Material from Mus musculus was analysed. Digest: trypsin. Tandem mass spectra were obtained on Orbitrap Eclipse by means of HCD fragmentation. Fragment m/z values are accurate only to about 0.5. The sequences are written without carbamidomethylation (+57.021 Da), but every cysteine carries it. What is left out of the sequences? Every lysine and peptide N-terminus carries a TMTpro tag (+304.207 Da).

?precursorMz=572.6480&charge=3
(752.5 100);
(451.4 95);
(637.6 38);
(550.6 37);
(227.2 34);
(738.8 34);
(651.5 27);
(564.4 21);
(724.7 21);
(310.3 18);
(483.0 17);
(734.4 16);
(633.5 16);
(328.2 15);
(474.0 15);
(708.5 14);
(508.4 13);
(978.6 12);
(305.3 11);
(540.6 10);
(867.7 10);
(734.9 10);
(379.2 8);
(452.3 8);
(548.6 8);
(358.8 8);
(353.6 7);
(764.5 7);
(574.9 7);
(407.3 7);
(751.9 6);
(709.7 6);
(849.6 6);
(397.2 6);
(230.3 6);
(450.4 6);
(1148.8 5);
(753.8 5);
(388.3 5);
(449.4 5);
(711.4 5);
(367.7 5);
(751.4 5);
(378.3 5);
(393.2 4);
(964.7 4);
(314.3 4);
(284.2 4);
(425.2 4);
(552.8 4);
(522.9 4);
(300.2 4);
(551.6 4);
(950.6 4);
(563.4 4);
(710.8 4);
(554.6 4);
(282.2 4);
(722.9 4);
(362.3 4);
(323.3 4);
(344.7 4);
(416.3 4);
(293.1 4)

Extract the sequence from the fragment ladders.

From precursor m/z 572.6480 and charge 3+, the neutral mass comes to 1714.922 Da.

y ions read from the C-terminal end; the starting point is water plus a proton (19.018):
y1 451.4: +432.4 = K(+304.21)
y2 550.6: +99.2 = V
y3 637.6: +87.0 = S
y4 738.8: +101.2 = T
y5 867.7: +128.9 = E
y6 964.7: +97.0 = P
What remains between the final y ion and the whole peptide (MH+)? 751.2 = a gap (residues unknown)

The b series goes from the N-terminus, and its starting value is a proton (1.007):
b1 362.3: +361.3 = G with the terminal +304.21
b2 449.4: +87.1 = S
b3 564.4: +115.0 = D
b4 651.5: +87.1 = S
b5 752.5: +101.0 = T
b6 849.6: +97.1 = P
b7 978.6: +129.0 = E

The assignment is GSDSTPETSVK, and calculation gives its mass as 1714.923 Da.

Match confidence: 0.99
Peaks accounted for: 362.3 b1; 416.3 b6-H2O^2; 449.4 b2; 451.4 y1; 452.3 y1 13C; 474.0 y6-H2O^2; 483.0 y6^2; 540.6 b8^2; 550.6 y2; 551.6 y2 13C; 564.4 b3; 574.9 b9-H2O^2; 633.5 b10^2 or b4-H2O; 637.6 y3; 651.5 b4; 738.8 y4; 752.5 b5; 849.6 b6; 867.7 y5; 964.7 y6; 978.6 b7